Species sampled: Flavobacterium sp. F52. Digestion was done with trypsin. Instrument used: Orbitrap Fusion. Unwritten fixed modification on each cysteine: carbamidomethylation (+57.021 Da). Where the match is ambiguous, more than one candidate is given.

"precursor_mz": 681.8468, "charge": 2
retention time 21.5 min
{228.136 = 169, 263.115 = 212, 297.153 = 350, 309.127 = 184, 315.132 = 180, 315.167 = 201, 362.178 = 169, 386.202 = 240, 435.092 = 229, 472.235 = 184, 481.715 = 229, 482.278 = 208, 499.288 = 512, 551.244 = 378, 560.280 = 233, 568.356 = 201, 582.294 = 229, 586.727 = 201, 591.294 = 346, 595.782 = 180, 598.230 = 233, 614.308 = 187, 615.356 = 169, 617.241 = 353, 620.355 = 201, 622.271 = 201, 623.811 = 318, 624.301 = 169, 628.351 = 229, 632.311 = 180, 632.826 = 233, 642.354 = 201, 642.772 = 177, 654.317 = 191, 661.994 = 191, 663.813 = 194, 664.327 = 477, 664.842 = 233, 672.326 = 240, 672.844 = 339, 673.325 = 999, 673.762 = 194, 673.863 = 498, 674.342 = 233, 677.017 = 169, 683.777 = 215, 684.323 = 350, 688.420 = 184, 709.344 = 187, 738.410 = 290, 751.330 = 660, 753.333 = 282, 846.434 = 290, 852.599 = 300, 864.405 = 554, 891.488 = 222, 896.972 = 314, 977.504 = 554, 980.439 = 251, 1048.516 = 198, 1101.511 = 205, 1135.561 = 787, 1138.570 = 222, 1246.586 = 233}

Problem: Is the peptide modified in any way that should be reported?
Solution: Reportable modification: yes; oxidation on M9.

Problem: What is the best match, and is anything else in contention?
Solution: VQSALLEAM(ox)QEK 99%

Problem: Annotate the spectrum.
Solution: 551.244 y4, 751.330 y6, 864.405 y7, 977.504 y8, 1048.516 y9, 1135.561 y10, 632.311 y11 2+, 228.136 b2, 315.167 b3, 386.202 b4, 499.288 b5, 1246.586 y11-NH3, 623.811 y11-NH3 2+, 297.153 b3-H2O, 672.844 prec-H2O 2+, 673.325 prec-NH3 2+